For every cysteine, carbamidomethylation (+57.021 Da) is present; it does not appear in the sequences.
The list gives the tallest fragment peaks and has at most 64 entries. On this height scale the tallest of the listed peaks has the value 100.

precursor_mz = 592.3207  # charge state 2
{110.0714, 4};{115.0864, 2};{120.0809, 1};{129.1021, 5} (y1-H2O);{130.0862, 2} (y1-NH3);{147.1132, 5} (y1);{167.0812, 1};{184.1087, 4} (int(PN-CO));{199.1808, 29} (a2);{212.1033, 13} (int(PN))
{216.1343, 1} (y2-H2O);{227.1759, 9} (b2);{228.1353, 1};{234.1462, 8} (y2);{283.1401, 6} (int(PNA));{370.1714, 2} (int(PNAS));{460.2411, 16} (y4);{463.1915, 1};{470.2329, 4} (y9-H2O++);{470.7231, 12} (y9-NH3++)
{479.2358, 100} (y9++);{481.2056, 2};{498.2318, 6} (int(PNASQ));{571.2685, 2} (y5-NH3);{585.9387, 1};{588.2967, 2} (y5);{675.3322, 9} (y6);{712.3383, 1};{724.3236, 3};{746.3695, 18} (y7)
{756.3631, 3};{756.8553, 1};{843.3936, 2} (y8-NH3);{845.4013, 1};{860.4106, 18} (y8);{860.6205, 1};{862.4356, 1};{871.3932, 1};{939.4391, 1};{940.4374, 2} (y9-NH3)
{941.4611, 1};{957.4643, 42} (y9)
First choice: LIPNASQPESK
Confidence in the match: 99%
Could also be: n/a
Modified residues: none | Matched intensity: 92% | Protein match: 14-3-3 protein zeta/delta (Ywhaz, P63101) | Order not fixed by the main ion series: P8-E9

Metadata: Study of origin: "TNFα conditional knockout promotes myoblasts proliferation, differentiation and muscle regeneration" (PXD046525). The sample comes from Mus musculus. Sample details: material: primary myoblasts; genotype: floxed control (Tnf flox); time: 2 days differentiation; extract: cytoplasmic protein fraction. Protein digestion was performed with trypsin. Setup: Orbitrap Exploris 480, HCD.